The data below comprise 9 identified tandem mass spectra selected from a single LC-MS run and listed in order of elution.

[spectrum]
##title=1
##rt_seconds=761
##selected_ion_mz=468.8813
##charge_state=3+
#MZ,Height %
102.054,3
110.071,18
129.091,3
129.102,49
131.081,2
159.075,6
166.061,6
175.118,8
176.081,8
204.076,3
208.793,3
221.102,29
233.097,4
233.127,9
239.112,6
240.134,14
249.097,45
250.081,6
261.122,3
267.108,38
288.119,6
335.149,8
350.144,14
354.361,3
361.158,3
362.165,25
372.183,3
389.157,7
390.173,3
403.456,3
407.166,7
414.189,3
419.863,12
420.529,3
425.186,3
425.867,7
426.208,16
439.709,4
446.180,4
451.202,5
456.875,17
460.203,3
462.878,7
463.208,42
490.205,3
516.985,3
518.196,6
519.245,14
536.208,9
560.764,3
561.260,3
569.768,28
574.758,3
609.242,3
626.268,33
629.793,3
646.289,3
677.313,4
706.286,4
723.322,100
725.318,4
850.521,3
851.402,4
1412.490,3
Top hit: EHTGEKPYQC[Carbamidomethyl]R [0.99]
Fragment assignments: 102.054 a1; 110.071 immonium H; 131.081 int. TG-CO; 159.075 int. TG; 175.118 y1; 233.127 int. PY-CO; 239.112 a2; 249.097 b2-H2O; 261.122 int. PY; 267.108 b2; 288.119 int. TGE; 335.149 y2; 350.144 b3-H2O; 362.165 y5²⁺; 407.166 b4-H2O; 425.867 y10³⁺; 426.208 y6²⁺; 446.180 y3-NH3; 462.878 prec-H2O³⁺; 463.208 y3; 519.245 y8²⁺; 536.208 b5-H2O; 560.764 y9-H2O²⁺; 561.260 y9-NH3²⁺; 569.768 y9²⁺; 609.242 y4-NH3; 626.268 y4; 723.322 y5

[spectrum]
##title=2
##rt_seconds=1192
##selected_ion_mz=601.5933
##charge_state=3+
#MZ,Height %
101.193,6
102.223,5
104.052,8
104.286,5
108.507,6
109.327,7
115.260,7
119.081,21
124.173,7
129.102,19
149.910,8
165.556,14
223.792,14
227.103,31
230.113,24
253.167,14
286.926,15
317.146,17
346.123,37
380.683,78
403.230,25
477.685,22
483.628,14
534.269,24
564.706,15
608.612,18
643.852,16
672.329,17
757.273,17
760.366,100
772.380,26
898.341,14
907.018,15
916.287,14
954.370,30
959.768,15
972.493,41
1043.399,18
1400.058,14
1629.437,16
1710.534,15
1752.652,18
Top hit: MEEHTEAGSAPEMGAQK [0.90]
Fragment assignments: 104.052 immonium M; 129.102 y1-H2O; 380.683 y7²⁺; 403.230 y4; 477.685 b9-H2O²⁺; 534.269 y5; 757.273 b6; 760.366 y7; 954.370 b9-H2O; 1043.399 b10

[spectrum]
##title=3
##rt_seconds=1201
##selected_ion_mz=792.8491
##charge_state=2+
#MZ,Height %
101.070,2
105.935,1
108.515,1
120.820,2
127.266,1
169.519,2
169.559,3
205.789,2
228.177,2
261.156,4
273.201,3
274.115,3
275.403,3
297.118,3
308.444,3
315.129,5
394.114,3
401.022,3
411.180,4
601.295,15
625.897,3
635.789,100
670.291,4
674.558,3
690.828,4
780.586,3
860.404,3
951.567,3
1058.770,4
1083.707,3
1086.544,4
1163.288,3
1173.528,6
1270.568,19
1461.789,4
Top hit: EGQPPTDC[Carbamidomethyl]VPNENK [0.90]
Fragment assignments: 101.070 immonium Q; 261.156 y2; 297.118 b3-H2O; 315.129 b3; 601.295 y5; 635.789 y11²⁺; 670.291 int. PPTDC[Carbamidomethyl]V; 860.404 y7; 1173.528 y10; 1270.568 y11

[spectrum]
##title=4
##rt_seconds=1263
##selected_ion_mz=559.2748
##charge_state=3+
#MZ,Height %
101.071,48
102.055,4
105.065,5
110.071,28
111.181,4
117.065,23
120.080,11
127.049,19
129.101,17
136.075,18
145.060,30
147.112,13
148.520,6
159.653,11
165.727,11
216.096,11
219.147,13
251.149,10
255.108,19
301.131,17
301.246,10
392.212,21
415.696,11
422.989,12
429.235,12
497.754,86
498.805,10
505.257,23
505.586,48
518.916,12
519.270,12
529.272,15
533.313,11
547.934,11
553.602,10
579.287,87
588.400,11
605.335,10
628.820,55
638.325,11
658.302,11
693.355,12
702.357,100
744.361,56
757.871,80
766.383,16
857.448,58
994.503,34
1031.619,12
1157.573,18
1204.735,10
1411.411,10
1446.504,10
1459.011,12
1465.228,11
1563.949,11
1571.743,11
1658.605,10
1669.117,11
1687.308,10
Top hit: GSQFVYHINTHGSTK [0.99]
Fragment assignments: 101.071 immonium Q; 110.071 immonium H; 117.065 a2; 120.080 immonium F; 127.049 b2-H2O; 129.101 y1-H2O; 136.075 immonium Y; 145.060 b2; 147.112 y1; 216.096 int. SQ; 251.149 int. HI; 255.108 b3-H2O; 301.131 int. YH; 392.212 y4; 497.754 y9²⁺; 529.272 y5; 553.602 prec-NH3³⁺; 579.287 y10²⁺; 628.820 y11²⁺; 693.355 y12-H2O²⁺; 702.357 y12²⁺; 744.361 y7; 757.871 y13-NH3²⁺; 766.383 y13²⁺; 857.448 y8; 994.503 y9; 1157.573 y10

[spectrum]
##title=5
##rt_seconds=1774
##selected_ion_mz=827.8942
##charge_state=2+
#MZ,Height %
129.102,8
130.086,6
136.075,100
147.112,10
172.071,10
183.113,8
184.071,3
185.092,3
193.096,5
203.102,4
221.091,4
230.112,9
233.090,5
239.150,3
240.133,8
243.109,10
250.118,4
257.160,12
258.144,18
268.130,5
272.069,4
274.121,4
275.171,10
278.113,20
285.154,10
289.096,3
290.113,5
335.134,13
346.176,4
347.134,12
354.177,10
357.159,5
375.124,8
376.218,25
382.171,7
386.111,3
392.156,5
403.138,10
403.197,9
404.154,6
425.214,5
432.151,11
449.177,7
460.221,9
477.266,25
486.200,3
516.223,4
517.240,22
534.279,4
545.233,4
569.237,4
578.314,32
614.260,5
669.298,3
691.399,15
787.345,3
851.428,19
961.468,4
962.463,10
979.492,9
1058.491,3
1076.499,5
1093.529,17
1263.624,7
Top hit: GGYNGLNQC[Carbamidomethyl]LTTTQK [0.99]
Fragment assignments: 129.102 y1-H2O; 130.086 y1-NH3; 136.075 immonium Y; 147.112 y1; 172.071 int. NG; 185.092 int. TT-H2O; 193.096 int. GY-CO; 203.102 int. TT; 221.091 int. GY; 230.112 int. TQ; 243.109 int. NQ; 250.118 a3; 257.160 y2-H2O; 258.144 y2-NH3; 274.121 int. C[Carbamidomethyl]L; 275.171 y2; 278.113 b3; 285.154 int. NGL; 289.096 int. QC[Carbamidomethyl]; 335.134 int. GYN; 376.218 y3; 392.156 b4; 403.138 int. NQC[Carbamidomethyl]; 432.151 b5-NH3; 449.177 b5; 477.266 y4; 516.223 int. LNQC[Carbamidomethyl]; 545.233 b6-NH3; 578.314 y5; 691.399 y6; 851.428 y7; 961.468 y8-H2O; 962.463 y8-NH3; 979.492 y8; 1076.499 y9-NH3; 1093.529 y9; 1263.624 y11

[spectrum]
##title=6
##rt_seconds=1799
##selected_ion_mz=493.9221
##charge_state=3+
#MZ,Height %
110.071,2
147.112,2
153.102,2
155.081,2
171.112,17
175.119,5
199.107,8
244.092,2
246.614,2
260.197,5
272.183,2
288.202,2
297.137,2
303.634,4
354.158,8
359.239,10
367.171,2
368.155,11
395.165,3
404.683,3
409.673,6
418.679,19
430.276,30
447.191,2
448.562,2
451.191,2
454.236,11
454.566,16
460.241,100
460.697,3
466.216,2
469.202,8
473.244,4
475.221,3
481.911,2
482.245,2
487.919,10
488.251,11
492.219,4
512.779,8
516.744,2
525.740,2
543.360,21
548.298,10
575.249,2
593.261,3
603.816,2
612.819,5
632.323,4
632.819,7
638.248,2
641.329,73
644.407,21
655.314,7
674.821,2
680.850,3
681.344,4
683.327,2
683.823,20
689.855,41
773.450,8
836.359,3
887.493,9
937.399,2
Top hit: TPGEAHNETLAALR [0.99]
Fragment assignments: 110.071 immonium H; 155.081 int. PG; 171.112 a2; 175.119 y1; 199.107 b2; 244.092 int. NE; 272.183 y5²⁺; 288.202 y2; 297.137 b6²⁺; 354.158 b7²⁺; 359.239 y3; 395.165 int. GEAH; 409.673 b8-H2O²⁺; 418.679 b8²⁺; 430.276 y4; 460.241 y13³⁺; 469.202 b9²⁺; 487.919 prec-H2O³⁺; 488.251 prec-NH3³⁺; 492.219 int. PGEAH; 512.779 y9²⁺; 516.744 b10-H2O²⁺; 525.740 b10²⁺; 543.360 y5; 548.298 y10²⁺; 593.261 b6; 603.816 y11-H2O²⁺; 612.819 y11²⁺; 632.323 y12-H2O²⁺; 632.819 y12-NH3²⁺; 641.329 y12²⁺; 644.407 y6; 680.850 y13-H2O²⁺; 681.344 y13-NH3²⁺; 689.855 y13²⁺; 773.450 y7; 836.359 b8; 887.493 y8; 937.399 b9

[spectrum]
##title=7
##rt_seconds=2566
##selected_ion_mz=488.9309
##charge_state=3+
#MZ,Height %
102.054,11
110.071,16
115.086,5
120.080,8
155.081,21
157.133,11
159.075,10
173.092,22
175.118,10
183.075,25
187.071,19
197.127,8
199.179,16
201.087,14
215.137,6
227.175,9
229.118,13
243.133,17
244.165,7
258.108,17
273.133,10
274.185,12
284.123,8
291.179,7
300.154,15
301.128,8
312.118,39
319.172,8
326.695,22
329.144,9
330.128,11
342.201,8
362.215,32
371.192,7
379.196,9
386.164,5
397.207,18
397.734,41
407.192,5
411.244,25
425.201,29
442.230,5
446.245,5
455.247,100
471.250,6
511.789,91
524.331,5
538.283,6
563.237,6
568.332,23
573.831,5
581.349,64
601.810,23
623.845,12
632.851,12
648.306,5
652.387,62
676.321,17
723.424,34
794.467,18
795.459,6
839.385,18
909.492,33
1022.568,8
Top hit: EAELLDAAAGIHVR [0.99]
Fragment assignments: 102.054 a1; 110.071 immonium H; 159.075 int. DA-CO; 173.092 a2; 175.118 y1; 183.075 b2-H2O; 187.071 int. DA; 199.179 int. LL-CO; 201.087 b2; 215.137 int. EL-CO; 227.175 int. LL; 229.118 int. LD; 243.133 int. EL; 258.108 int. DAA; 274.185 y2; 291.179 y5²⁺; 300.154 int. LDA; 312.118 b3-H2O; 326.695 y6²⁺; 329.144 int. DAAA; 330.128 b3; 342.201 int. LLD; 362.215 y7²⁺; 371.192 int. LDAA; 397.734 y8²⁺; 411.244 y3; 425.201 b4-H2O; 446.245 y9-H2O²⁺; 455.247 y9²⁺; 511.789 y10²⁺; 524.331 y4; 538.283 b5-H2O; 568.332 y11²⁺; 581.349 y5; 623.845 y12-H2O²⁺; 632.851 y12²⁺; 652.387 y6; 723.424 y7; 794.467 y8; 909.492 y9; 1022.568 y10

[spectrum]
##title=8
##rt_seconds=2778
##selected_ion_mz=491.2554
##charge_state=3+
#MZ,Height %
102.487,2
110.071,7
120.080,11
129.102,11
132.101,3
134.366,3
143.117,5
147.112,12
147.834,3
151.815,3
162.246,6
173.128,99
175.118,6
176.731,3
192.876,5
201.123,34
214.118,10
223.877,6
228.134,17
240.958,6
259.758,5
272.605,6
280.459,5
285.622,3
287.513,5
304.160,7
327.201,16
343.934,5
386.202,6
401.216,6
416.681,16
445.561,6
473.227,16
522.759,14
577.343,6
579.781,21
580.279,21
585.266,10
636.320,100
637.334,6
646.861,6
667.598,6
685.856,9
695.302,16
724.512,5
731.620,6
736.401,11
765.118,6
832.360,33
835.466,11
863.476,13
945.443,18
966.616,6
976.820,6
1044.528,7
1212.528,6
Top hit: TVLNVLHDFEER [0.99]
Fragment assignments: 110.071 immonium H; 120.080 immonium F; 173.128 a2; 175.118 y1; 201.123 b2; 214.118 int. NV; 228.134 int. LN; 304.160 y2; 327.201 int. VLN; 416.681 y6²⁺; 473.227 y7²⁺; 522.759 y8²⁺; 579.781 y9²⁺; 580.279 y4; 636.320 y10²⁺; 685.856 y11²⁺; 695.302 y5; 832.360 y6; 945.443 y7; 1044.528 y8

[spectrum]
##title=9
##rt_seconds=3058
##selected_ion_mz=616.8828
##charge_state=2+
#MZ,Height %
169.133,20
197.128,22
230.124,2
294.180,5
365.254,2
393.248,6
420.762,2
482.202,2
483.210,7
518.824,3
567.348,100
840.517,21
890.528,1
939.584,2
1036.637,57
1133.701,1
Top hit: VPPVPLLQLEK [0.90]
Fragment assignments: 169.133 a2; 197.128 b2; 294.180 b3; 365.254 a4; 393.248 b4; 420.762 y7²⁺; 518.824 y9²⁺; 567.348 y10²⁺; 840.517 y7; 939.584 y8; 1036.637 y9

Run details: Sample conditions: run type: standard. Fragmentation = HCD. The peptides are synthetic standards.